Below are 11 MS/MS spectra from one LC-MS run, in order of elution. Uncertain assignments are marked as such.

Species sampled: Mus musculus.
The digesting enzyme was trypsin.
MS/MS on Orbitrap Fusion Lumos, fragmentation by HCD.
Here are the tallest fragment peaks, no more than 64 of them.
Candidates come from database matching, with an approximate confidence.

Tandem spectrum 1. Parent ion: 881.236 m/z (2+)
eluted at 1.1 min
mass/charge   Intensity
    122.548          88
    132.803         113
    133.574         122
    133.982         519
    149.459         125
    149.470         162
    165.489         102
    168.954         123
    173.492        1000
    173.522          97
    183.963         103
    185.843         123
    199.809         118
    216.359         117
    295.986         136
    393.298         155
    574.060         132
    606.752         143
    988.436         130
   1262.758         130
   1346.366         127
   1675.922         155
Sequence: not identified

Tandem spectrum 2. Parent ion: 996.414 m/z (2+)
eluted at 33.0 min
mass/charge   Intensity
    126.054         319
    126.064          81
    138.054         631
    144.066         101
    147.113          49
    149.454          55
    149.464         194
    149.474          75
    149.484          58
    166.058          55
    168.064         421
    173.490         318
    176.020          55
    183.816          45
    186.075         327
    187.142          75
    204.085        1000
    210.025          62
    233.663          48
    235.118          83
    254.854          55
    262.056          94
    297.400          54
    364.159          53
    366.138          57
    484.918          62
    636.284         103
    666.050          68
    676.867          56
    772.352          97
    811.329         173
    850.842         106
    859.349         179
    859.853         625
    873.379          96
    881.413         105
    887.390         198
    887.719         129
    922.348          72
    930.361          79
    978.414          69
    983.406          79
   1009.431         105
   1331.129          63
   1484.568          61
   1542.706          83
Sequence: no confident match

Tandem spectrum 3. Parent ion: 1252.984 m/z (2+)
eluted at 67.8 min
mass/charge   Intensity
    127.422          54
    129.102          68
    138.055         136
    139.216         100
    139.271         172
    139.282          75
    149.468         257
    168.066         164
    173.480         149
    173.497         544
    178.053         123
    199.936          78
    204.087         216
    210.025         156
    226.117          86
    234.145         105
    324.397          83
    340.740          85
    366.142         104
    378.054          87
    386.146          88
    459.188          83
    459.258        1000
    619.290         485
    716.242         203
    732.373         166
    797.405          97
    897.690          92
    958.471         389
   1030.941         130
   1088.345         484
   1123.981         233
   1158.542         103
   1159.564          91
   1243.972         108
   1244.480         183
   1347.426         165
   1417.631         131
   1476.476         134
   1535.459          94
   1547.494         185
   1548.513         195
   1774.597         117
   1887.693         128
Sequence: unidentified

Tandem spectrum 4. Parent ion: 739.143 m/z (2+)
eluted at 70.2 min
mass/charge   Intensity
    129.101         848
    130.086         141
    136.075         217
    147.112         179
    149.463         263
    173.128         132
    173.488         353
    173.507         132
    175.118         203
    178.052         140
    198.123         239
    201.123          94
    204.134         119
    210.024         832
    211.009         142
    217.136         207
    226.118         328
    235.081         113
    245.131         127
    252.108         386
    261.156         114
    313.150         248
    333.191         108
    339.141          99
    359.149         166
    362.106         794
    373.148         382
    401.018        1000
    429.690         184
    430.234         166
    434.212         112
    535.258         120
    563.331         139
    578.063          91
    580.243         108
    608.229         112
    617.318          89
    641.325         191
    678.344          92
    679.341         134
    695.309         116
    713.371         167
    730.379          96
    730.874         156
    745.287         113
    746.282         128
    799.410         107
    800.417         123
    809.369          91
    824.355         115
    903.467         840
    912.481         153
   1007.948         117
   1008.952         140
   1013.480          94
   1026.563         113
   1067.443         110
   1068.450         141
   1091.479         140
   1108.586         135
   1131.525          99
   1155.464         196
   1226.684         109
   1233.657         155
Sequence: unknown

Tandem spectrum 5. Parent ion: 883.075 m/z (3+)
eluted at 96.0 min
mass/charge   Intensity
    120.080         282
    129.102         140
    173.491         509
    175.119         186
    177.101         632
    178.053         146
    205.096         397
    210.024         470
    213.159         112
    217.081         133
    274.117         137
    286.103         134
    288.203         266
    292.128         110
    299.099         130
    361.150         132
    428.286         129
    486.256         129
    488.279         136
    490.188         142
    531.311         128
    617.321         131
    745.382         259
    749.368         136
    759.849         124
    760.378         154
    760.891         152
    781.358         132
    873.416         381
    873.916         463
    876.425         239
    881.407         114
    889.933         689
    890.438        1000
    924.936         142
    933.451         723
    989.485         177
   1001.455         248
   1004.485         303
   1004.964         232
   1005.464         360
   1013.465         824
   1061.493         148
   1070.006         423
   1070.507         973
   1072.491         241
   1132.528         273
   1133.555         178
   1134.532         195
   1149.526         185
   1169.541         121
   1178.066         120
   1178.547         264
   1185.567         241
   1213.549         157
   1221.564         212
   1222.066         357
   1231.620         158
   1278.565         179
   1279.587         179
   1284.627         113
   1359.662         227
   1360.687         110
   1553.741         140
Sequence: no reliable match
Part of the spectrum fits: GFSSELC[Carbamidomethyl]SPQGHGAVQQMQEAELR, 3+, precursor 882.74. Ions: 175.119 is y1; 205.096 is b2; 288.203 is y2; 292.128 is b3; 488.279 is y4; 617.321 is y5; 745.382 is y6; 876.425 is y7; 1004.485 is y8; 1359.662 is y12; 1553.741 is y14

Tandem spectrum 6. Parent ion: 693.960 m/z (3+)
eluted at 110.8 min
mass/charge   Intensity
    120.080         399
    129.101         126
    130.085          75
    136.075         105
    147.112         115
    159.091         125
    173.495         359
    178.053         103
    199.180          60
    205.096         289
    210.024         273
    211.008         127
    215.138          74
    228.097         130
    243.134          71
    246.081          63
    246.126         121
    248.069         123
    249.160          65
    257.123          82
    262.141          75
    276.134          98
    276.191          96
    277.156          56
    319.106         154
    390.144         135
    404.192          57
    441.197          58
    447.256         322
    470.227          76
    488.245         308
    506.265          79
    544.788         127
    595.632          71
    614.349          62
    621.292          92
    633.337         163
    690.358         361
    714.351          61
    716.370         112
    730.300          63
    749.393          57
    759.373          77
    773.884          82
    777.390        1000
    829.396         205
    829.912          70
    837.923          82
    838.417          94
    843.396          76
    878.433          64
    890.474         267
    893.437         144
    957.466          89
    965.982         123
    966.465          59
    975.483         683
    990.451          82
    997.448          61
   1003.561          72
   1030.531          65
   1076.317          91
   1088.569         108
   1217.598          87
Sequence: no reliable match
Part of the spectrum fits: FGAQQDTIEIPEKDLMDK, 3+, precursor 693.34. Ions: 147.112 is y1; 205.096 is b2; 262.141 is y2; 276.134 is b3; 404.192 is b4; 506.265 is y4; 621.292 is y5; 878.433 is y7; 975.483 is y8; 990.451 is b9; 1088.569 is y9

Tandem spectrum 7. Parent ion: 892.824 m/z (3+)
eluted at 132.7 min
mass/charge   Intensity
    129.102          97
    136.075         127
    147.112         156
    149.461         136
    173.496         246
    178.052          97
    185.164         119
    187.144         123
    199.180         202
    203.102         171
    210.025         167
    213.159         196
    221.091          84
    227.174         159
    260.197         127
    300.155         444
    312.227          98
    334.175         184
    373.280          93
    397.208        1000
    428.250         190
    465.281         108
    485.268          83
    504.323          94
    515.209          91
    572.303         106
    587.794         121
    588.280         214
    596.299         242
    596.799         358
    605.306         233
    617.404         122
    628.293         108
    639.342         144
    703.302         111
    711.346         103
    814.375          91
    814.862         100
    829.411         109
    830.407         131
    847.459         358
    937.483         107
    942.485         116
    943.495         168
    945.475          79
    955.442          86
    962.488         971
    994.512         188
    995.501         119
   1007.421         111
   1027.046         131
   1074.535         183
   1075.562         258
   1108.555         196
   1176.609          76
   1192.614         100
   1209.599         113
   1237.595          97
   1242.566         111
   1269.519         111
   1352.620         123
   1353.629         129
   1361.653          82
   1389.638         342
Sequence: not identified

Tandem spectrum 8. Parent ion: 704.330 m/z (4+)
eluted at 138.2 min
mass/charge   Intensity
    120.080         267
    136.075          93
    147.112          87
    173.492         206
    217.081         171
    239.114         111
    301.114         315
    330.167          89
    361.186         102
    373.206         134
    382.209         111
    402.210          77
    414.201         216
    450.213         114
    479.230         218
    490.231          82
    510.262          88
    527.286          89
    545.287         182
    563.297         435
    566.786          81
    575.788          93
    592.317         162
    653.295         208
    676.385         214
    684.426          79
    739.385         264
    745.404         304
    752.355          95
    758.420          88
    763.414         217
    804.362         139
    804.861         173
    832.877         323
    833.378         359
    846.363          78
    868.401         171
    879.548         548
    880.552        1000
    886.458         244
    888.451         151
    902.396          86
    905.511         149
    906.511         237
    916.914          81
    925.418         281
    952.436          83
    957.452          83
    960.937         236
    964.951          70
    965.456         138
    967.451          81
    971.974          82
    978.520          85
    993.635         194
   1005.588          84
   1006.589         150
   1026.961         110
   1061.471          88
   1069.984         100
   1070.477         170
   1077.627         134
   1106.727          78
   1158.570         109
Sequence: KFIAVYFDYSC[Carbamidomethyl]EGDVPC[Carbamidomethyl]SLDLSTK - 45%
Explained peaks: 120.080 is imm F; 136.075 is imm Y; 147.112 is y1; 373.206 is y7-H2O^2+; 382.209 is y7^2+; 545.287 is y5-H2O; 563.297 is y5; 676.385 is y6; 745.404 is y7-H2O; 763.414 is y7

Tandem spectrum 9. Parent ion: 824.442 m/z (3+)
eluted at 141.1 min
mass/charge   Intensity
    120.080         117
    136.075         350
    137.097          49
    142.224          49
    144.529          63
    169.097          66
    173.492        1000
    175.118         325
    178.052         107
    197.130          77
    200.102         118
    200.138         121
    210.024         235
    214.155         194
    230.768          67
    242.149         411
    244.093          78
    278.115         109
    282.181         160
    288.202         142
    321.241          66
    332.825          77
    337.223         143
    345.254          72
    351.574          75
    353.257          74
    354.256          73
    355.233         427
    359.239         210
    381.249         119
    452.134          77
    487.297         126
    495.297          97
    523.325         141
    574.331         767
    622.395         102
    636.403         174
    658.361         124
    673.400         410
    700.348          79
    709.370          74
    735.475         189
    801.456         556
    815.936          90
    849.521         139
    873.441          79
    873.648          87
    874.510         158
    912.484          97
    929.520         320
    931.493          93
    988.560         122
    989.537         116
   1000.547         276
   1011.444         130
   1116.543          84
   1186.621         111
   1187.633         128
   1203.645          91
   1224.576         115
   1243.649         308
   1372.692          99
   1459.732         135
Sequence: none found
Part of the spectrum fits: QLIPALVNYSQGGEAQQVSQAIR, 3+, precursor 824.11. Ions: 175.118 is y1; 242.149 is b2; 288.202 is y2; 355.233 is b3; 359.239 is y3; 487.297 is y4; 523.325 is b5; 574.331 is y5; 673.400 is y6; 735.475 is b7; 801.456 is y7; 849.521 is b8; 929.520 is y8; 1000.547 is y9; 1186.621 is y11

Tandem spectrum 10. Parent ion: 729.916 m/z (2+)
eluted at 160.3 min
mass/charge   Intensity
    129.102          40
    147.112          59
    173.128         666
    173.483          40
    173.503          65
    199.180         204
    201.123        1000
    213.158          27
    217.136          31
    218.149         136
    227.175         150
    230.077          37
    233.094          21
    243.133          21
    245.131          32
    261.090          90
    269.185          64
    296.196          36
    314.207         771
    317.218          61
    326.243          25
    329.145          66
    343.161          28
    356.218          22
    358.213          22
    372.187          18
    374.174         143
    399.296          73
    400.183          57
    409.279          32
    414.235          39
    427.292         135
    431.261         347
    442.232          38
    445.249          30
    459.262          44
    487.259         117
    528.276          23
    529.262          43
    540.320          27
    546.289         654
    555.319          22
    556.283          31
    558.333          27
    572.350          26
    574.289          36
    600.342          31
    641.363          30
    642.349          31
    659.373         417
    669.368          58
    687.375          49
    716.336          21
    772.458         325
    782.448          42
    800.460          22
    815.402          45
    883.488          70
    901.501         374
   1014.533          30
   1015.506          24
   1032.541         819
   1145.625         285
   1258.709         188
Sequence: none found

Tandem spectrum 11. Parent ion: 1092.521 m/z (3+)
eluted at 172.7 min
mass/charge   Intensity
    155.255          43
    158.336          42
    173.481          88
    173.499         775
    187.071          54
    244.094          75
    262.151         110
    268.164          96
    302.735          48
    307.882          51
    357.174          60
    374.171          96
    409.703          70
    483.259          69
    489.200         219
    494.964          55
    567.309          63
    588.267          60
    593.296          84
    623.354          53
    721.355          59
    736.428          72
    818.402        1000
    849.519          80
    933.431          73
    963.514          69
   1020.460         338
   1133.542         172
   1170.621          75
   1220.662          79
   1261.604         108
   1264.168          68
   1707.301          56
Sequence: no peptide assigned